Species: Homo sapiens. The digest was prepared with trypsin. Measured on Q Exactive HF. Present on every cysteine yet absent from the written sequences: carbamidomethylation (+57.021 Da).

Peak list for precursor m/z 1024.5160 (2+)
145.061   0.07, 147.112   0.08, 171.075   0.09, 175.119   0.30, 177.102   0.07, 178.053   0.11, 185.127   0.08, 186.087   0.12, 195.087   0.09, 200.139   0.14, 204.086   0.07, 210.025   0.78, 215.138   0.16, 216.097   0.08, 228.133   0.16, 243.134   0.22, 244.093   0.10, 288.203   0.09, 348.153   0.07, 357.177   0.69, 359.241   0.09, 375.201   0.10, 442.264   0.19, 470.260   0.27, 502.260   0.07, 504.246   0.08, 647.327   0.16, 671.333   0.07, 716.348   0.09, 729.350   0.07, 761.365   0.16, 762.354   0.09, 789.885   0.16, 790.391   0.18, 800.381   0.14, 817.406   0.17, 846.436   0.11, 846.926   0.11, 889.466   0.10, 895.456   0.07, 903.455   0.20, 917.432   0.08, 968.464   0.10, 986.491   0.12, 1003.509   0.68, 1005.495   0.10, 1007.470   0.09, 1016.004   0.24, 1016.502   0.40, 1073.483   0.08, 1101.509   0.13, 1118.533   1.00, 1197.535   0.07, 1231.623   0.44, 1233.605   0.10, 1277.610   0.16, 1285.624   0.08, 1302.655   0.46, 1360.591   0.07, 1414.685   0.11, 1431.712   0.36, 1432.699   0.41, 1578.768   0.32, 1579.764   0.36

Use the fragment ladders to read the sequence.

A precursor at m/z 1024.5160 with charge 2+ means a neutral mass of 2047.017 Da.

y series, read from the C-terminus, beginning at water plus a proton (19.018):
y1 175.119: +156.101 = R
y2 288.203: +113.084 = L/I
y3 359.241: +71.038 = A
y5 647.327: +288.086 = a gap consistent with C(+57.02) + Q
y6 761.365: +114.038 = N
y7 889.466: +128.101 = K
y8 1003.509: +114.043 = N
y9 1118.533: +115.024 = a mass that would fit D
y10 1231.623: +113.090 = L/I
y11 1302.655: +71.032 = A
y12 1431.712: +129.057 = E
y13 1578.768: +147.056 = F
Going from the last y ion to the whole peptide (MH+): 469.26 = a gap, left open

b fragments, read from the N-terminus, starting with one proton (1.007):
b2 243.134: +242.127 = a gap consistent with E + L/I, or K + N
b3 357.177: +114.043 = N
b4 470.260: +113.083 = L/I
b 817.406: +347.146 = a gap, left open

What the steps support is [242.127 Da]NLFEAL[115.024 Da]NKN[288.086 Da]ALR; they leave the rest open. L is written for L/I.

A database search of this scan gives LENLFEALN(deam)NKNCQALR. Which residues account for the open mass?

LE weighs 242.127, for the gap of 242.127.
N(deam) weighs 115.027, for the gap of 115.024.
C(cam)Q weighs 288.089, for the gap of 288.086.
Peptide mass: 2047.016 Da (calculated).

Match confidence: 99%
Marked peaks:
175.119 → y1
185.127 → int. AL
200.139 → int. NL-CO
215.138 → a2
216.097 → int. EN-CO
228.133 → int. NL
243.134 → b2
244.093 → int. EN
288.203 → y2
348.153 → int. FEA
357.177 → b3
359.241 → y3
375.201 → int. NLF
442.264 → a4
470.260 → b4
502.260 → y8^2+
504.246 → int. ENLF
647.327 → y5
716.348 → y12^2+
729.350 → b6-NH3
761.365 → y6
789.885 → y13^2+
790.391 → y13^2+ isotope
800.381 → b7-NH3
817.406 → b7
846.436 → y14^2+
889.466 → y7
903.455 → y15^2+
986.491 → y8-NH3
1003.509 → y8
1016.004 → parent-NH3^2+
1016.502 → parent-NH3^2+ isotope
1101.509 → y9-NH3
1118.533 → y9
1231.623 → y10
1285.624 → y11-NH3
1302.655 → y11
1414.685 → y12-NH3
1431.712 → y12
1578.768 → y13
1579.764 → y13 isotope